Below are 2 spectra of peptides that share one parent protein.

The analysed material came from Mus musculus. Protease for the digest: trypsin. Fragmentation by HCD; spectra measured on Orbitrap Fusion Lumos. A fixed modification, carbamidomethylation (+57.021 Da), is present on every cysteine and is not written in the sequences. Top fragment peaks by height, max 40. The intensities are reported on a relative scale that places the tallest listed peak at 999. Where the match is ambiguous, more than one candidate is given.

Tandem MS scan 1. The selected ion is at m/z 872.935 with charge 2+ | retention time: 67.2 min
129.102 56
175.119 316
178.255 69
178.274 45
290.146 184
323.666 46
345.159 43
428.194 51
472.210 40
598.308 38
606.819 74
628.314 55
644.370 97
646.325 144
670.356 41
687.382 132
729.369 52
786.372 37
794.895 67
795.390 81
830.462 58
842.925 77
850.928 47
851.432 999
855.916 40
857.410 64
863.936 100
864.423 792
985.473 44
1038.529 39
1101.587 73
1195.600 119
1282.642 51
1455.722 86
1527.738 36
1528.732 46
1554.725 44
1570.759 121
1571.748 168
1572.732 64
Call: [Carbamyl]-IMGTSPLQIDRAEDR - probable, 90%
Fragment ions:
129.102 56 a1
175.119 316 y1
178.255 69 ?
178.274 45 ?
290.146 184 y2
323.666 46 ?
345.159 43 b3
428.194 51 b4-H2O
472.210 40 y4-H2O
598.308 38 y10-NH3^2+
606.819 74 y10^2+
628.314 55 y5-H2O
644.370 97 ?
646.325 144 y5
670.356 41 ?
687.382 132 ?
729.369 52 y13^2+
786.372 37 y14-NH3^2+
794.895 67 y14^2+
795.390 81 y14^2+ 13C
830.462 58 ?
842.925 77 ?
850.928 47 ?
851.432 999 ?
855.916 40 ?
857.410 64 y7-NH3
863.936 100 precursor-H2O^2+
864.423 792 precursor-NH3^2+
985.473 44 y8-NH3
1038.529 39 ?
1101.587 73 ?
1195.600 119 y10-NH3
1282.642 51 y11-NH3
1455.722 86 b13
1527.738 36 ?
1528.732 46 ?
1554.725 44 ?
1570.759 121 b14
1571.748 168 y14-NH3
1572.732 64 ?

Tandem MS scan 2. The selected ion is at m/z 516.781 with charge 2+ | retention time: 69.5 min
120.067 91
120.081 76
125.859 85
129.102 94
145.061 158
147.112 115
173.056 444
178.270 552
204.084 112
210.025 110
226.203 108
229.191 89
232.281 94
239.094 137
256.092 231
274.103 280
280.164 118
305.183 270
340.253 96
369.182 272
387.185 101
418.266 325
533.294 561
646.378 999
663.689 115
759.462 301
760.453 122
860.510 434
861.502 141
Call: [Carbamyl]-ETLIDLGTK - probable, 90%
Fragment ions:
120.067 91 ?
120.081 76 ?
125.859 85 ?
129.102 94 y1-H2O
145.061 158 a1
147.112 115 y1
173.056 444 b1
178.270 552 ?
204.084 112 ?
210.025 110 ?
226.203 108 ?
229.191 89 ?
232.281 94 ?
239.094 137 ?
256.092 231 b2-H2O
274.103 280 b2
280.164 118 ?
305.183 270 y3
340.253 96 ?
369.182 272 b3-H2O
387.185 101 b3
418.266 325 y4
533.294 561 y5
646.378 999 y6
663.689 115 ?
759.462 301 y7
760.453 122 ?
860.510 434 y8
861.502 141 ?

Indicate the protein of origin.
Carbamoyl-phosphate synthase [ammonia], mitochondrial (Cps1, Q8C196).

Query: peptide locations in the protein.
ETLIDLGTK (604-612), IMGTSPLQIDRAEDR (1075-1089).

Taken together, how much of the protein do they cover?
The peptides cover 24 of the 1500 residues, i.e. 2%.